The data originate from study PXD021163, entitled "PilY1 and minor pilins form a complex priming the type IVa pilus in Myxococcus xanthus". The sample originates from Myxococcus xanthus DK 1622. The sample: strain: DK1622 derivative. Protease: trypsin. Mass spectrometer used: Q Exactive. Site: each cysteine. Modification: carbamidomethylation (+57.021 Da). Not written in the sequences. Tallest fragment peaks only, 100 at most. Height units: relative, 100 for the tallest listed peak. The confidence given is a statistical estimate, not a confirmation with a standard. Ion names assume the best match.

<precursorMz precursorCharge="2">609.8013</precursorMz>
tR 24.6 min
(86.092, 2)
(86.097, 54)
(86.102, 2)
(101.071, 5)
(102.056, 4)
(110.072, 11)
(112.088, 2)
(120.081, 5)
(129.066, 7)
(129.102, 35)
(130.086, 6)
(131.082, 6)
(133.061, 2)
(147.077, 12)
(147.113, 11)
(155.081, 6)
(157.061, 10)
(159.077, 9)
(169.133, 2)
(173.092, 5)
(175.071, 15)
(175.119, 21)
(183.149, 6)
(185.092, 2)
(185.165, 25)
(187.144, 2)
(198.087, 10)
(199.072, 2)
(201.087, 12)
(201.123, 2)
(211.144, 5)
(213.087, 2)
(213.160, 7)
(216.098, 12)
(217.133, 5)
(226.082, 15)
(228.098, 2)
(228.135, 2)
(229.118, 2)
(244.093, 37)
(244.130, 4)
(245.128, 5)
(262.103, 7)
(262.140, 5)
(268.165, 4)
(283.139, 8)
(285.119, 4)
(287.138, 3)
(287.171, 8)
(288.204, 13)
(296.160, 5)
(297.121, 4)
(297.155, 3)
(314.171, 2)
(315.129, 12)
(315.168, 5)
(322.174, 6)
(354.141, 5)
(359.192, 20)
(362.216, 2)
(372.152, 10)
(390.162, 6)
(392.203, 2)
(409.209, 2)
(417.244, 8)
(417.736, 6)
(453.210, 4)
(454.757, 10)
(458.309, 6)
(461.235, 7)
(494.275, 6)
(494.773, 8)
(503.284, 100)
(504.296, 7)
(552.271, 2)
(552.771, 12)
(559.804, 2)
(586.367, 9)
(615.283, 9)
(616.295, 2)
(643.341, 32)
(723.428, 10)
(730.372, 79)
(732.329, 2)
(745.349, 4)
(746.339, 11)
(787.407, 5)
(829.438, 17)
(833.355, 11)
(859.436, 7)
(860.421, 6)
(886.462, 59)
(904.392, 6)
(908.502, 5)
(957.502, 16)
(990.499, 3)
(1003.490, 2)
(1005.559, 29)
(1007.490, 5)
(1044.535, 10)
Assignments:
  730.372 y6
  886.462 y8
  86.097 Imm-L/I
  244.093 b3-18
  643.341 y5
  175.119 y1
  829.438 y7
  957.502 y9
  175.071 b2
  288.204 y2
  216.098 int. SAG
  147.077 a2
  315.129 b4-18
  198.087 int. SAG-18
  157.061 b2-18
  372.152 b5-18
  1044.535 y10
  417.244 y3
  262.103 b3
  390.162 b5
  315.168 int. SAGV
  102.056 Imm-E
  244.130 int. GVS
  228.135 int. AGV
  112.088 Imm-R-17
Candidate: SSSAGVSPEEIR
Estimated confidence: 0.99
Mods: none
Formula: C49H83N15O21
Theoretical neutral mass: 1217.5888 Da
Source protein: PH domain-containing protein (MXAN_6930, Q1CX30)
Location: 14-25
Precursor neutral mass: 1217.588 Da
Order not shown by the fragments: P8-E9
Apparently also in the isolation window: IVPGQHQLAVR/2 at m/z 609.36, with b2 213.160, y4 458.309, y5 586.367, y6 723.428, y8 908.502, y9 1005.559